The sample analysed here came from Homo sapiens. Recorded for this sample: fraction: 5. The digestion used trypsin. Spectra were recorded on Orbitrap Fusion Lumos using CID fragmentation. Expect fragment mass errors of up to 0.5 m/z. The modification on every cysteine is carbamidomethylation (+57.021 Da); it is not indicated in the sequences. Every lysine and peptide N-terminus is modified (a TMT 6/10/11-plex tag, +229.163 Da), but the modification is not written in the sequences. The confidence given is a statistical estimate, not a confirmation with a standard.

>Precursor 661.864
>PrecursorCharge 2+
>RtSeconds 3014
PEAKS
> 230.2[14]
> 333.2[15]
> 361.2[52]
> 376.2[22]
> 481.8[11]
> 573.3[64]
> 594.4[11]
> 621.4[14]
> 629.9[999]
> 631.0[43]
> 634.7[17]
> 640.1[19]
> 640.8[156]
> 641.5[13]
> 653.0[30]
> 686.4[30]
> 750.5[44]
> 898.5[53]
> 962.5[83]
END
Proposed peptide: MPDM[+15.9949]NIK
Assignment confidence: 90%
Alternative assignments: none
Monoisotopic mass: 1321.7140 Da
Cleavages seen: 3 of 6
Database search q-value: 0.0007
Protein match: Neuroblast differentiation-associated protein AHNAK (AHNAK, Q09666)
Residues: 3533-3539
Species: Homo sapiens
Neutral mass: 1321.713 Da
Annotated peaks:
333.2	a1
361.2	b1
376.2	y1
573.3	b3
653.0	precursor-H2O 2+
750.5	y4
962.5	y6